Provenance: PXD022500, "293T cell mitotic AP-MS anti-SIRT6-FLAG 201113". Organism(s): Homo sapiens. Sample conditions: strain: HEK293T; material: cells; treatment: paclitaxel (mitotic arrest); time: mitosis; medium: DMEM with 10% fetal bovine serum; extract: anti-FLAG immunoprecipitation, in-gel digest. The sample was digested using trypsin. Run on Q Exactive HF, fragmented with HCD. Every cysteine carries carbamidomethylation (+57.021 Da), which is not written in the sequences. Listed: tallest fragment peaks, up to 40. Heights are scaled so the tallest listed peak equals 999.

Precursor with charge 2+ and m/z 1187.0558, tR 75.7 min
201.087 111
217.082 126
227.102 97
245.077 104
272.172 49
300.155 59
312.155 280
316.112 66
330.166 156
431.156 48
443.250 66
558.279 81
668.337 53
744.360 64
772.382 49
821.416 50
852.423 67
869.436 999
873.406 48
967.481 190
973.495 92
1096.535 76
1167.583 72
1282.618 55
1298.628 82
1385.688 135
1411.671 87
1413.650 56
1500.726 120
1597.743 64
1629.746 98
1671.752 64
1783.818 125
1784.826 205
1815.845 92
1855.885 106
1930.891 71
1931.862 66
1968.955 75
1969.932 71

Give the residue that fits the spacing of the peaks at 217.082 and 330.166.
With a residue mass of 113.084, leucine or isoleucine (L/I) matches the gap of 113.084.

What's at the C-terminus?
Alanine, i.e. A.

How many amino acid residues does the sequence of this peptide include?
Residue count: 21.

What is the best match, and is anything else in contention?
DTILDWEDSLPDRDLALADEA
Confidence: 0.99

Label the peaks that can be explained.
y9 973.495
y13 1385.688
y14 1500.726
y15 1629.746
y16 1815.845
y17 1930.891
b2 217.082
b3 330.166
b4 443.250
b5 558.279
b6 744.360
b7 873.406
b14 1671.752
b15 1784.826
b16 1855.885
b17 1968.955
y2-H2O 201.087
y3-H2O 316.112
y11-H2O 1167.583
b3-H2O 312.155
internal ED 245.077
internal DLA 300.155
internal DWE 431.156
internal PDRDLA 668.337

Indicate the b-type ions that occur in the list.
b2, b3, b4, b5, b6, b7, b14, b15, b16 and b17.

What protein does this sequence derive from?
NAD-dependent protein deacylase sirtuin-6 (SIRT6, Q8N6T7), residues 183 to 203.

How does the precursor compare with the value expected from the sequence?
The calculated m/z is 1187.0583, so the error is -2.1 ppm.